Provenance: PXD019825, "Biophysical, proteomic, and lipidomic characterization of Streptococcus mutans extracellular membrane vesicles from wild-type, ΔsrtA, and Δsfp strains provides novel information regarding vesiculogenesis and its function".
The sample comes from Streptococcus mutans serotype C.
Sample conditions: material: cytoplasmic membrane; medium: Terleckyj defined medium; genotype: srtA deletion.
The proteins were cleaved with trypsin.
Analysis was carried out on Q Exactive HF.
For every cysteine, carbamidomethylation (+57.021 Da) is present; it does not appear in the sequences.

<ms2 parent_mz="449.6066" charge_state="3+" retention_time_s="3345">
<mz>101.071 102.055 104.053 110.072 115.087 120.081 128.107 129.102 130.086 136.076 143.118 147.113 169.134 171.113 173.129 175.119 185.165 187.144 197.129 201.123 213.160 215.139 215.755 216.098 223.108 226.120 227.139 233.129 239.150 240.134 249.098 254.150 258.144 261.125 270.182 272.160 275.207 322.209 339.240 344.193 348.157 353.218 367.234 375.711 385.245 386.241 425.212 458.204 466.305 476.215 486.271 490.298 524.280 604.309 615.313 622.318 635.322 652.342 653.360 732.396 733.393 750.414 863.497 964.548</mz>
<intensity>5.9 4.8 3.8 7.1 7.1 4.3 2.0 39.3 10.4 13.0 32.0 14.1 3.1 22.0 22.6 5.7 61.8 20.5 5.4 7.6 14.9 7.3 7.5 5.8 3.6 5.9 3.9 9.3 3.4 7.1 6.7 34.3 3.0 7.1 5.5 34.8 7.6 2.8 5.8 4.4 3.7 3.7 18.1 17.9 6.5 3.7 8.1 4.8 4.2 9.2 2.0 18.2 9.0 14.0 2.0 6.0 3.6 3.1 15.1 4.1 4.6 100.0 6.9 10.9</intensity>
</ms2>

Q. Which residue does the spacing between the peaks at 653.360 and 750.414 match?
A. Here the gap is 97.054, a match for proline (P) with its residue mass of 97.053.

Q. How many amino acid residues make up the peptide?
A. Residue count: 12.

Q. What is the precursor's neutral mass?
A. 1345.798 Da, calculated as (m/z − 1.00728) × 3.

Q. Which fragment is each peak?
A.
- 147.113: y1
- 275.207: y2
- 490.298: y4
- 653.360: y5
- 750.414: y6
- 375.711: y6(2+)
- 863.497: y7
- 964.548: y8
- 213.160: b2
- 270.182: b3
- 129.102: y1-H2O
- 130.086: y1-NH3
- 386.241: y3-NH3
- 732.396: y6-H2O
- 733.393: y6-NH3
- 466.305: b5-H2O
- 185.165: a2
- 143.118: internal LG-CO
- 171.113: internal LG
- 187.144: internal IT-CO
- 197.129: internal IT-H2O
- 215.139: internal IT
- 216.098: internal SQ
- 233.129: internal PY-CO
- 254.150: internal GIT-H2O
- 261.125: internal PY
- 272.160: internal GIT
- 344.193: internal SQK
- 348.157: internal PYS
- 385.245: internal LGIT
- 476.215: internal PYSQ
- 604.309: internal PYSQK
- 101.071: immonium Q
- 136.076: immonium Y

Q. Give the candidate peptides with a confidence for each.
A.
1. VLGITIPYSQKK (confidence 0.99)

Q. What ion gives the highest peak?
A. What appears at m/z 750.414 is y6, namely the last 6 residues (PYSQKK), charge 1+.

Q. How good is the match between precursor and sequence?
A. +0.8 ppm, based on a calculated m/z of 449.6063.

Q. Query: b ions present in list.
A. b2 and b3.